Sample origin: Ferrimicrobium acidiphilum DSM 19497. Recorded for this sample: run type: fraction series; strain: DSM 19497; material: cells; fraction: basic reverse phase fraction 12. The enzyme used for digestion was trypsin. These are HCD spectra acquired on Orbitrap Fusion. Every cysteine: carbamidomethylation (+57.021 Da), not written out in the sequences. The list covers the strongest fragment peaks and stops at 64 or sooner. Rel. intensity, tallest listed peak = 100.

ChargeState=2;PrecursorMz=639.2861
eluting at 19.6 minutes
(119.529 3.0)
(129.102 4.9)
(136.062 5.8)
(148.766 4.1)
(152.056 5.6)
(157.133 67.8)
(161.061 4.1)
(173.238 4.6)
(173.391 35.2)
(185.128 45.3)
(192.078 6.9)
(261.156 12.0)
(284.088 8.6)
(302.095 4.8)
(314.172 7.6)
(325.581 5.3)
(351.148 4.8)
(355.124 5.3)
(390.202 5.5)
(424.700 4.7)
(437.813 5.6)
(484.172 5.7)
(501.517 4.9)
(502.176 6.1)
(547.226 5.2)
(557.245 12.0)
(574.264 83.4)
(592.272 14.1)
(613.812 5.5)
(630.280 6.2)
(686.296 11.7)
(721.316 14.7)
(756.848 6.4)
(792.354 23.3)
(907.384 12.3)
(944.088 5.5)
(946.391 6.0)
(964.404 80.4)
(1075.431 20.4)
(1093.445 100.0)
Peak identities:
mz,ion
261.156,y2 +NK
390.202,y3 +E
592.272,y4 +W[+15.9949]
721.316,y5 +E
792.354,y6 +A
907.384,y7 +D
964.404,y8 +G
1093.445,y9 +E
547.226,y9²⁺
185.128,b2 +AL
314.172,b3 +E
686.296,b7
129.102,y1-H2O
574.264,y4-H2O
946.391,y8-H2O
1075.431,y9-H2O
157.133,a2
630.280,precursor-H2O²⁺
Candidate: ALEGDAEW[+15.9949]ENK (confidence 0.90)
Modifications: oxidation on W8; Formula: C54H80N14O22; Mass error: +0.4 ppm; Cleavages seen: 8 of 10; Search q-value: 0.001; Protein: Elongation factor Tu (tuf, A0A0D8FWX0); Species: Ferrimicrobium acidiphilum